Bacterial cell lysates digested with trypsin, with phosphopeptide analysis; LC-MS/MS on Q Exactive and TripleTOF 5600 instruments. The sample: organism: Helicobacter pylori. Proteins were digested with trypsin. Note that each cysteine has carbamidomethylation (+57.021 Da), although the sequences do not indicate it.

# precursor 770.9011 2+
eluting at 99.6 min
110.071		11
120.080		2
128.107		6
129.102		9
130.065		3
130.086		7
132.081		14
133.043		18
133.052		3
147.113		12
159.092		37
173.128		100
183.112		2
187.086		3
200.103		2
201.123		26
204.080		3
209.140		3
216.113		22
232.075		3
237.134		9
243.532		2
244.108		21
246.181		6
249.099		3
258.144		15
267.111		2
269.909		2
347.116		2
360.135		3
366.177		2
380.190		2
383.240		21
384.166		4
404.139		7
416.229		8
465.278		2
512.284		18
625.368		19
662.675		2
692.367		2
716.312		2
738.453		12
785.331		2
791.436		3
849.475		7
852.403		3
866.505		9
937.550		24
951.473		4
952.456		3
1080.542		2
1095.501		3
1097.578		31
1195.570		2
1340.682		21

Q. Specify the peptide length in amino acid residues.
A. Length: 13 residues.

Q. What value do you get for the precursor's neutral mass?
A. 1539.788 Da, which is the difference m/z − 1.00728 multiplied by 2.

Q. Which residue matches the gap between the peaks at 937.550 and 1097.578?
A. Delta = 160.028; match: cysteine (C) with carbamidomethylation (residue mass 160.031).

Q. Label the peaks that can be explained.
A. y1+ = 147.113, y2+ = 246.181, y3+ = 383.240, y4+ = 512.284, y5+ = 625.368, y6+ = 738.453, y7+ = 866.505, y8+ = 937.550, y9+ = 1097.578, y11+ = 1340.682, b2+ = 201.123, b3+ = 258.144, y1-H2O+ = 129.102, y1-NH3+ = 130.086, y7-NH3+ = 849.475, y9-NH3+ = 1080.542, b2-H2O+ = 183.112, b7-H2O+ = 785.331, a2+ = 173.128, AQ internal = 200.103, CA-CO internal = 204.080, HV-CO internal = 209.140, GW-CO internal = 216.113, CA internal = 232.075, HV internal = 237.134, GW internal = 244.108, EH-H2O internal = 249.099, EH internal = 267.111, WC internal = 347.116, CAQ internal = 360.135, EHV internal = 366.177, LEH internal = 380.190, GWC internal = 404.139, imm H = 110.071, imm C(cam) = 133.043, imm W = 159.092

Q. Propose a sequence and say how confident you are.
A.
- TVGWCAQLLEHVK, probability 0.99

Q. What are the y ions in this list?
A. y1, y2, y3, y4, y5, y6, y7, y8, y9 and y11.

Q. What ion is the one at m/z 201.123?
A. It is b2+ at m/z 201.123: the first 2 residues (TV), charge 1+.

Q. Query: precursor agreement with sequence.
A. Theory gives m/z 770.9007; the error is then +0.6 ppm.